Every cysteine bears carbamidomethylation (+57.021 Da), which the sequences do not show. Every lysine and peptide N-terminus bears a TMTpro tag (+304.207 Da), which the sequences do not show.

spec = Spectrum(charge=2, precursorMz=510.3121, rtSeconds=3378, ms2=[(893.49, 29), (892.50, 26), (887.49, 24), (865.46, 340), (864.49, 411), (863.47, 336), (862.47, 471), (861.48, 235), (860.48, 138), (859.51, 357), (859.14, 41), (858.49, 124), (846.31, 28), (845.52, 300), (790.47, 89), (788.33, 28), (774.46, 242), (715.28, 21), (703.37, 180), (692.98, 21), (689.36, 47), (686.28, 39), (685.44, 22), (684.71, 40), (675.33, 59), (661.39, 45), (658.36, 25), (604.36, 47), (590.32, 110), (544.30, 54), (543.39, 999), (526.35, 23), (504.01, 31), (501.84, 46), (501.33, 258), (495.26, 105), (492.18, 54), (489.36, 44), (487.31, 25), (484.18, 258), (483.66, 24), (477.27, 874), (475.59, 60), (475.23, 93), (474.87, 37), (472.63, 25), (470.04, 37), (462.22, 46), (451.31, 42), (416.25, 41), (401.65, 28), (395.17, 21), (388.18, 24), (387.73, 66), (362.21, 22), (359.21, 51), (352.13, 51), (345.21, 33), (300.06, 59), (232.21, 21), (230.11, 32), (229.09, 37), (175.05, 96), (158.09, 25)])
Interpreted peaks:
* 158.09 = y1-NH3
* 175.05 = y1
* 229.09 = y2-NH3
* 362.21 = b1
* 477.27 = b2
* 501.33 = precursor-H2O²⁺
* 526.35 = y5-NH3
* 543.39 = y5
* 544.30 = y5 M+1
* 590.32 = b3
* 658.36 = y6
* 685.44 = b4-H2O
* 703.37 = b4
* 774.46 = b5
* 845.52 = b6
Ranking:
1. GDLLAAR (confidence 99%)
Formula: C38[13C]7H79N11[15N]2O13
Monoisotopic mass: 1018.6096 Da
Precursor error: +0.1 ppm
Share of listed intensity explained: 43%
Backbone bonds with an ion: 6 of 6
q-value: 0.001
Neutral mass: 1018.610 Da
Order not fixed by the main ion series: none

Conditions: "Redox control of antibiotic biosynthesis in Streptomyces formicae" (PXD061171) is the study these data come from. The origin of the sample is Streptomyces formicae. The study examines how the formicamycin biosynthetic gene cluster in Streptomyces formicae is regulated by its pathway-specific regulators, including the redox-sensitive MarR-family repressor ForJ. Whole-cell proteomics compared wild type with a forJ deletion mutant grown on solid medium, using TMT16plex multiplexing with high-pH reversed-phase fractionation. Experimental condition: material: whole-cell biomass; medium: SFM agar; time: 5 days growth. Proteins were digested with trypsin. Mass spectrometer: Orbitrap Eclipse. Fragmentation method: CID. Low-resolution MS/MS; allow 0.5 m/z on fragment masses.